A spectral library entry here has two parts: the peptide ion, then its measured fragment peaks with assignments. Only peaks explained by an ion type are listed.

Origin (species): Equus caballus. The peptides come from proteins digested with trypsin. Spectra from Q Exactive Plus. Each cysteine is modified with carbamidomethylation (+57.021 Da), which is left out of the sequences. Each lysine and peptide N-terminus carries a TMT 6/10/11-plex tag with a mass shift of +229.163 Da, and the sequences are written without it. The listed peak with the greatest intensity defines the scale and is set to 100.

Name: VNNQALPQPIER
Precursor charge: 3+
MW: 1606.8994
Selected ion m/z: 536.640
Peak m/z	Intensity	Ion
756.418	25	b5
739.408	61	y6
685.381	22	b4
557.319	11	b3
514.297	23	y4
443.281	21	b2
329.238	26	b1
230.170	100	tag ion
175.119	29	y1
102.055	12	imm E
101.071	13	imm Q
Match confidence: 0.99

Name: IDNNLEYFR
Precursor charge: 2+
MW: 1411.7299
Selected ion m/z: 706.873
Peak m/z	Intensity	Ion
1091.559	10	b7
1070.486	22	y8
955.462	35	y7
928.494	44	b6
799.448	17	b5
771.459	9	a5
686.366	45	b4
572.324	14	b3
485.250	29	y3
468.224	11	y3-NH3
458.281	35	b2
344.120	9	int(DNN)
343.253	20	b1
322.187	9	y2
315.259	20	a1
305.161	21	y2-NH3
230.170	99	tag ion
175.119	100	y1
158.092	30	y1-NH3
136.076	50	imm Y
120.081	48	imm F
112.087	12	imm R-NH3
102.055	9	imm E
Match confidence: 0.99